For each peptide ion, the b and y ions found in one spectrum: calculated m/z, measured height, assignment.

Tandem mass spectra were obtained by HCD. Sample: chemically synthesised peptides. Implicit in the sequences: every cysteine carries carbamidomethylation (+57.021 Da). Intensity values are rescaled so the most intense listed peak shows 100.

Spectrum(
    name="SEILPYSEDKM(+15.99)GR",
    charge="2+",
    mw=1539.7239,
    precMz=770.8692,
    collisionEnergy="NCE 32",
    msms=[(175.119,4,"y1+"),(217.082,67,"b2+"),(330.166,81,"b3+"),(419.690,3,"y7++"),(443.250,7,"b4+"),(501.221,3,"y8++"),(507.271,8,"y4+"),(549.748,74,"y9++"),(606.290,18,"y10++"),(622.298,3,"y5+"),(662.832,3,"y11++"),(751.340,4,"y6+"),(838.372,14,"y7+"),(1001.436,9,"y8+"),(1034.468,73,"b9+"),(1098.488,100,"y9+"),(1211.573,5,"y10+")]
)

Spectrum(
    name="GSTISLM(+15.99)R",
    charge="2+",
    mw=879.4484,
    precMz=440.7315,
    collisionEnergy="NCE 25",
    msms=[(145.061,5,"b2+"),(175.119,3,"y1+"),(246.108,8,"b3+"),(318.181,6,"y5++"),(322.154,5,"y2+"),(359.193,2,"b4+"),(368.705,5,"y6++"),(412.221,1,"y7++"),(435.238,12,"y3+"),(522.270,100,"y4+"),(635.354,30,"y5+"),(736.402,11,"y6+")]
)

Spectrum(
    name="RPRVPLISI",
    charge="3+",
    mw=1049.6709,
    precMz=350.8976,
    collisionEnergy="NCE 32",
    msms=[(132.102,46,"y1+"),(205.635,14,"b3++"),(219.134,29,"y2+"),(254.161,3,"b2+"),(255.169,14,"b4++"),(303.695,26,"b5++"),(360.237,100,"b6++"),(410.262,2,"b3+"),(416.779,32,"b7++"),(460.295,18,"b8++"),(509.331,2,"b4+"),(606.383,6,"b5+"),(719.468,23,"b6+"),(832.552,3,"b7+")]
)

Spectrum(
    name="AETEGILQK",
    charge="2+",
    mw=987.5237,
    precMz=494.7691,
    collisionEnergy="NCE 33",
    msms=[(147.113,40,"y1+"),(201.087,100,"b2+"),(275.171,42,"y2+"),(302.135,11,"b3+"),(388.255,65,"y3+"),(501.340,9,"y4+"),(558.361,82,"y5+"),(687.404,40,"y6+"),(788.451,100,"y7+"),(917.494,5,"y8+")]
)

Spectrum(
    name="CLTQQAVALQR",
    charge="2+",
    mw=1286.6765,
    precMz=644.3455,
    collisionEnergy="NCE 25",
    msms=[(175.119,12,"y1+"),(274.122,61,"b2+"),(303.178,22,"y2+"),(375.170,32,"b3+"),(416.262,23,"y3+"),(457.264,3,"y8++"),(487.299,69,"y4+"),(503.228,12,"b4+"),(507.788,11,"y9++"),(564.330,3,"y10++"),(586.367,40,"y5+"),(631.287,13,"b5+"),(657.404,65,"y6+"),(702.324,13,"b6+"),(785.463,62,"y7+"),(801.392,12,"b7+"),(872.429,7,"b8+"),(913.521,43,"y8+"),(985.514,4,"b9+"),(1014.569,100,"y9+"),(1113.572,3,"b10+"),(1127.653,1,"y10+")]
)

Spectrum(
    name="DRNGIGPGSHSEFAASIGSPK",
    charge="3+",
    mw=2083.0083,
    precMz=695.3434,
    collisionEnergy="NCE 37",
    msms=[(147.113,37,"y1+"),(244.166,100,"y2+"),(272.135,5,"b2+"),(331.198,18,"y3+"),(386.178,5,"b3+"),(388.219,15,"y4+"),(443.200,7,"b4+"),(496.239,22,"b10++"),(501.303,7,"y5+"),(539.755,25,"b11++"),(556.284,28,"b5+"),(588.335,11,"y6+"),(604.276,45,"b12++"),(613.305,26,"b6+"),(615.809,5,"y12++"),(659.372,12,"y7+"),(677.810,32,"b13++"),(713.329,45,"b14++"),(730.409,14,"y8+"),(748.847,20,"b15++"),(767.379,19,"b8+"),(792.363,14,"b16++"),(854.411,46,"b9+"),(877.478,14,"y9+"),(991.470,10,"b10+"),(1006.520,8,"y10+"),(1093.552,23,"y11+"),(1230.611,4,"y12+")]
)

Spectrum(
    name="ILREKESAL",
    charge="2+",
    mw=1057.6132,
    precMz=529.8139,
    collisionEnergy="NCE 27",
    msms=[(132.102,8,"y1+"),(203.139,11,"y2+"),(227.175,4,"b2+"),(290.171,6,"y3+"),(383.277,4,"b3+"),(385.232,6,"b6++"),(419.214,1,"y4+"),(428.748,21,"b7++"),(464.267,100,"b8++"),(473.272,44,"y8++"),(512.319,7,"b4+"),(547.309,2,"y5+"),(640.414,13,"b5+"),(676.351,2,"y6+"),(769.457,21,"b6+"),(832.452,6,"y7+"),(856.489,9,"b7+"),(927.526,7,"b8+"),(945.536,5,"y8+")]
)

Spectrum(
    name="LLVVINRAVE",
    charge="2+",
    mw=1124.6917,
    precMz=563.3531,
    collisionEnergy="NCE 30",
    msms=[(148.060,10,"y1+"),(227.175,94,"b2+"),(247.129,6,"y2+"),(326.244,37,"b3+"),(404.774,4,"b7++"),(425.312,11,"b4+"),(474.267,3,"y4+"),(588.310,25,"y5+"),(701.394,68,"y6+"),(800.462,86,"y7+"),(879.577,7,"b8+"),(899.531,100,"y8+"),(978.646,5,"b9+"),(1012.615,5,"y9+")]
)

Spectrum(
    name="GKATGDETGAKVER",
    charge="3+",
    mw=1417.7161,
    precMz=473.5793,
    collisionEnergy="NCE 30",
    msms=[(175.119,5,"y1+"),(186.124,29,"b2+"),(257.161,7,"b3+"),(266.166,2,"y4++"),(304.162,4,"y2+"),(330.195,3,"y6++"),(358.208,3,"b4+"),(380.719,17,"y7++"),(403.230,9,"y3+"),(445.241,11,"y8++"),(502.754,6,"y9++"),(530.257,2,"b6+"),(531.265,24,"y10++"),(581.789,56,"y11++"),(602.362,3,"y5+"),(617.307,100,"y12++"),(659.383,14,"y6+"),(760.431,12,"y7+"),(888.406,2,"b10+"),(889.474,5,"y8+"),(1004.501,3,"y9+"),(1061.522,7,"y10+")]
)

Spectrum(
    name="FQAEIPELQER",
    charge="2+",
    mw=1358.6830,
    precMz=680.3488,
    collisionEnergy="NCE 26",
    msms=[(175.119,2,"y1+"),(276.134,44,"b2+"),(304.162,1,"y2+"),(347.171,13,"b3+"),(386.203,2,"y6++"),(432.220,2,"y3+"),(476.214,21,"b4+"),(545.304,3,"y4+"),(589.298,12,"b5+"),(606.815,1,"y10++"),(674.347,2,"y5+"),(771.400,100,"y6+"),(884.484,19,"y7+"),(1013.526,17,"y8+"),(1084.563,54,"y9+")]
)